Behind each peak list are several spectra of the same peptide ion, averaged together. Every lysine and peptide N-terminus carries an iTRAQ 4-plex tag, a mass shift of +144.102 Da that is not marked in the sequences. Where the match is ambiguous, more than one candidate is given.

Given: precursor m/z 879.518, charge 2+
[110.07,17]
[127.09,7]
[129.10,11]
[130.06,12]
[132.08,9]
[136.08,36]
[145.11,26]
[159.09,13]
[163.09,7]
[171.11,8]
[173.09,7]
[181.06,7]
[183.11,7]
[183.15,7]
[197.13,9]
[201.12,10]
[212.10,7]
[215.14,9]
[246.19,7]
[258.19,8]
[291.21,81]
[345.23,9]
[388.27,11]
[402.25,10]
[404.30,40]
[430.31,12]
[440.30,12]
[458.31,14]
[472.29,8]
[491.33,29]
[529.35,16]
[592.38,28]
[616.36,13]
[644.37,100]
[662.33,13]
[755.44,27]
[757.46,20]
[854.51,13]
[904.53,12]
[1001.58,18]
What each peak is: 291.21 (y1 +K), 404.30 (y2 +L), 491.33 (y3 +S), 592.38 (y4 +T), 755.44 (y5 +Y), 854.51 (y6 +V), 1001.58 (y7 +F), 258.19 (b1 +L), 345.23 (b2 +S), 458.31 (b3 +L), 529.35 (b4 +A), 644.37 (b5 +D), 757.46 (b6 +I), 904.53 (b7 +F), 440.30 (b3-18), 430.31 (a3), 183.11 (int. SL-18), 201.12 (int. SL), 136.08 (immonium Y), 145.11 (intact tag)
First choice: LSLADIFVYTSLK [firm]
Mods: only the fixed ones; Chemical formula: C78[13C]6H136N16[15N]2O22; Calculated mass: 1757.0219 Da; Matched intensity: 73%; Bonds covered: 12 of 12; Order not shown by the fragments: none

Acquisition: Source organism: Plasmodium falciparum. Fragmentation: HCD.